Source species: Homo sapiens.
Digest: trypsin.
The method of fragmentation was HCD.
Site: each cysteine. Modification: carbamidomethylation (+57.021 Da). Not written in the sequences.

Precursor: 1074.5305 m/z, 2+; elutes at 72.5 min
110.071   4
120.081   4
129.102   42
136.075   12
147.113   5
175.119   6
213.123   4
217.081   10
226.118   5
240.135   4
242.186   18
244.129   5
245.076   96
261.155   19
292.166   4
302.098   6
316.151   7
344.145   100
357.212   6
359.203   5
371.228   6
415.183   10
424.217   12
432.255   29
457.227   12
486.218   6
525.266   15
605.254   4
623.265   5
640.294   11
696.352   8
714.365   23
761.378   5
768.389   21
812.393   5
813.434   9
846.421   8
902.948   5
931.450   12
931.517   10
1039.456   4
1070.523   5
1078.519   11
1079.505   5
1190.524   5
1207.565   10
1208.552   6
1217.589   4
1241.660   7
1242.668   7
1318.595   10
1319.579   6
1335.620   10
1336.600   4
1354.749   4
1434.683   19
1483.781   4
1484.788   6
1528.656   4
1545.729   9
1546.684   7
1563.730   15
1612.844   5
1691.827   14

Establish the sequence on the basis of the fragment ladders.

With a charge of 2+, the precursor at m/z 1074.5305 amounts to 2147.046 Da as a neutral molecule.

y series, C-terminal end first, starting from the mass of water plus a proton (19.018):
y1 147.113: +128.095 = K
y2 261.155: +114.042 = N
y3 424.217: +163.062 = Y
y4 525.266: +101.049 = T
y5 640.294: +115.028 = D
y6 768.389: +128.095 = K
y7 931.450: +163.061 = Y
y8 1078.519: +147.069 = F
y9 1207.565: +129.046 = E
y10 1335.620: +128.055 = Q
y11 1434.683: +99.063 = V
y12 1563.730: +129.047 = E
y13 1691.827: +128.097 = K
Subtracting the last y ion from MH+: 456.23 = a gap, not read here

The b series goes from the N-terminus, and its starting value is a proton (1.007):
b2 245.076: +244.069 = a gap that may be D + E, or M(+15.99) + P (this step gives no order)
b3 344.145: +99.069 = V
b4 457.227: +113.082 = L/I
b6 714.365: +257.138 = a gap that may be E + K, or R + T (this step gives no order)
b7 813.434: +99.069 = V
b9 1070.523: +257.089 = a gap that may be C(+57.02) + P, or E + Q (this step gives no order)
b10 1217.589: +147.066 = F

Reading, N- to C-terminus: [244.069]VLKEVQEFYKDTYNK (unresolved stretches are given as masses). Read L as L or I.

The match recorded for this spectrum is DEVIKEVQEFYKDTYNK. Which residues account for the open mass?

- DE: calculated 244.070, observed 244.069
Whole peptide: calculated 2147.042 Da, measured 2147.046.

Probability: 99%
Peak annotations: 120.081 [Imm-F], 129.102 [y1-H2O], 136.075 [Imm-Y], 147.113 [y1], 217.081 [a2], 242.186 [int IK], 244.129 [y2-NH3], 245.076 [b2], 261.155 [y2], 292.166 [int YK], 316.151 [a3], 344.145 [b3], 357.212 [int KEV], 371.228 [int IKE], 424.217 [y3], 457.227 [b4], 486.218 [int EVQE], 525.266 [y4], 623.265 [y5-NH3], 640.294 [y5], 696.352 [b6-H2O], 714.365 [b6], 768.389 [y6], 812.393 [b13^2+], 813.434 [b7], 846.421 [y13^2+], 902.948 [y14^2+], 931.450 [y7], 1070.523 [b9], 1078.519 [y8], 1190.524 [y9-NH3], 1207.565 [y9], 1217.589 [b10], 1318.595 [y10-NH3], 1335.620 [y10], 1434.683 [y11], 1545.729 [y12-H2O], 1563.730 [y12], 1691.827 [y13]